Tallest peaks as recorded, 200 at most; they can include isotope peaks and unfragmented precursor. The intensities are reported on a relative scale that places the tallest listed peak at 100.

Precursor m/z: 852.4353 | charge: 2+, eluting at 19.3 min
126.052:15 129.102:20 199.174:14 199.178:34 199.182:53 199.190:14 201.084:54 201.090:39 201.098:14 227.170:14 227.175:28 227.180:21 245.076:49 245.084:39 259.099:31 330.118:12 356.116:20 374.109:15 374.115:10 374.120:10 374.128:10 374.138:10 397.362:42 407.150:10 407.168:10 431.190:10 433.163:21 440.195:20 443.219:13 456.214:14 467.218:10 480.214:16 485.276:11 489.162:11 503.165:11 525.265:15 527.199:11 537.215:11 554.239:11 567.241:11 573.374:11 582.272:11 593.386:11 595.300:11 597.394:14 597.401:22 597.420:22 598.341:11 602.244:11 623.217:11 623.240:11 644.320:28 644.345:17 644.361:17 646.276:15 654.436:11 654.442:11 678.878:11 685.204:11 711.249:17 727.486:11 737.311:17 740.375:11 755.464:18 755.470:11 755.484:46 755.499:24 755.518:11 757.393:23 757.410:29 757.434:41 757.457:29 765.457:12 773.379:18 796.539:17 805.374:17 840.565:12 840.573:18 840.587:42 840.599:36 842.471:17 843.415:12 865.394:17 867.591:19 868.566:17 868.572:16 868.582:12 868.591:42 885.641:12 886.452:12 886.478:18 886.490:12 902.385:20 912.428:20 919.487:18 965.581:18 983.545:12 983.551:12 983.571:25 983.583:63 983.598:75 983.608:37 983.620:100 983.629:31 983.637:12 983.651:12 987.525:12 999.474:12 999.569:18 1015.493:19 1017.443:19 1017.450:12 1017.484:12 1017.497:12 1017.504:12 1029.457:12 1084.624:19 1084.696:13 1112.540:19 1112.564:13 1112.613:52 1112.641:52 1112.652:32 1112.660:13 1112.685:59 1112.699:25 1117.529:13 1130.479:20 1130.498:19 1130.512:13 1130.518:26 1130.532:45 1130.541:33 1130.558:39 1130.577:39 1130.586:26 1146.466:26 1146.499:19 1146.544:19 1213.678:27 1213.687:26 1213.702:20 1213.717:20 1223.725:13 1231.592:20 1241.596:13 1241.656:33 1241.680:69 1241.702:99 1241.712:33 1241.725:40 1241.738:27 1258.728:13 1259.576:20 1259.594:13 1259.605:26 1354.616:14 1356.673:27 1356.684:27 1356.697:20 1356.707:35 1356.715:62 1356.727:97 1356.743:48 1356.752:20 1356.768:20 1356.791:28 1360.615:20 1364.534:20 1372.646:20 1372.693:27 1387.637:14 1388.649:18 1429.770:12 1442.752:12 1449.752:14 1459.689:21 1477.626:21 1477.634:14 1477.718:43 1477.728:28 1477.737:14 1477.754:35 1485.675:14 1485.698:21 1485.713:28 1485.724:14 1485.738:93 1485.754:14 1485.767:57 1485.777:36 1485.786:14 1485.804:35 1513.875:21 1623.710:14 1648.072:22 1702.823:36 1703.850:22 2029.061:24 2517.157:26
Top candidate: LILTRGTLDEEDEEA
Probability correct: 0.99
PTMs: none; Elemental formula: C71H118N18O30; Calculated mass: 1702.8261 Da; Intensity explained: 16%; Backbone bonds with an ion: 11 of 14; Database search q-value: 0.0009; Species: Homo sapiens; Observed mass: 1702.856 Da; Residues the ladder does not order: T4-R5, E14-A15
Peaks accounted for: 1364.534 y12, 1477.626 y13, 227.175 b2, 597.401 b5, 654.436 b6, 755.484 b7, 868.591 b8, 983.583 b9, 1112.641 b10, 1241.680 b11, 1356.697 b12, 678.878 b12²⁺, 1485.738 b13, 201.084 y2-H2O, 330.118 y3-H2O, 623.240 y11-H2O²⁺, 1459.689 y13-H2O, 965.581 b9-H2O, 199.182 a2, 727.486 a7, 840.565 a8, 1084.624 a10, 1213.678 a11, 843.415 parent-H2O²⁺, 1703.850 parent

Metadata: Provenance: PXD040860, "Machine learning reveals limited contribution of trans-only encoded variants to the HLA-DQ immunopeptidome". Sample source (organism): Homo sapiens. Recorded for this sample: run type: fraction series; strain: IHW09063; material: HLA-homozygous B lymphoblastoid cells; medium: RPMI with 15% fetal bovine serum and sodium pyruvate; extract: HLA-DQ-bound peptides (SPVL3 antibody affinity eluate); fraction: RP-HPLC fraction 20. Enzyme: none (no digestion step). Instrument used: TripleTOF 5600.